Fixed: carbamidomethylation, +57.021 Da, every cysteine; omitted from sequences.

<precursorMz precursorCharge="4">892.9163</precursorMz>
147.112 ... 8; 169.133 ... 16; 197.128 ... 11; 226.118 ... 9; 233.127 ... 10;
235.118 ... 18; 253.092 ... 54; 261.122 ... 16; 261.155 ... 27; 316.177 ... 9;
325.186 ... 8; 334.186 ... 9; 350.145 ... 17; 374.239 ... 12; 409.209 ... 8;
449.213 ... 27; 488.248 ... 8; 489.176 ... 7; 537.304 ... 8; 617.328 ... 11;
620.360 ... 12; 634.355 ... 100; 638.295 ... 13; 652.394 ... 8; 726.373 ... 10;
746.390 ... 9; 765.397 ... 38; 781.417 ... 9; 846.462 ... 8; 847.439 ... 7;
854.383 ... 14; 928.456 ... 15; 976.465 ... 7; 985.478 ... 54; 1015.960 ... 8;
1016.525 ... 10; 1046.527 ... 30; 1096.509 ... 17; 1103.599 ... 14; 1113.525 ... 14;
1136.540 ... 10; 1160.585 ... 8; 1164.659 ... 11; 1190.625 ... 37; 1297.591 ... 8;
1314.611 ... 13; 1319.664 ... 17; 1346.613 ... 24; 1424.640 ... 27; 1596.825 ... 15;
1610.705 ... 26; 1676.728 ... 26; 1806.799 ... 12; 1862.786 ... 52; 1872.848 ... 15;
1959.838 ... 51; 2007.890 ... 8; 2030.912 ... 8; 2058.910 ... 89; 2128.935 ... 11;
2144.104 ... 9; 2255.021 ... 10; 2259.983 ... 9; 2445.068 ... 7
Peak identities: 147.112 -> y1, 261.155 -> y2, 374.239 -> y3, 537.304 -> y4, 634.355 -> y5, 765.397 -> y6, 928.456 -> y7, 985.478 -> y8, 1314.611 -> y11, 197.128 -> b2, 334.186 -> b3, 449.213 -> b4, 1872.848 -> b16, 2058.910 -> b18, 2255.021 -> b20, 617.328 -> y5-17, 1096.509 -> y9-17, 1297.591 -> y11-17, 316.177 -> b3-18, 169.133 -> a2, 2030.912 -> a18, 233.127 -> int PY-28, 235.118 -> int PH, 253.092 -> int HD, 261.122 -> int PY, 350.145 -> int PHD, 488.248 -> int PYLN
Candidate: VPHDPVALEEHFRDDDEGPVSNQGYMPYLNK (99%)
Formula: C157H230N42O52S
Monoisotopic mass: 3567.6365 Da
Explained intensity: 53%
Source protein: Switch-associated protein 70 (Swap70, G3I801)
Protein positions: 45-75
Stretches of unproven order: V1-P2, P5-D16, E17-G18, P19-V20, S21-Q23

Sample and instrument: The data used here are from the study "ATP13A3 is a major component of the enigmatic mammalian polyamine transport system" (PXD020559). Organism(s): Cricetulus griseus. Recorded for this sample: strain: CHO cells; material: cells; extract: membrane fraction. Digestion was done with trypsin. Recorded on Q Exactive HF. Multiply charged fragments may be listed at their singly charged m/z, since the data were charge-deconvoluted.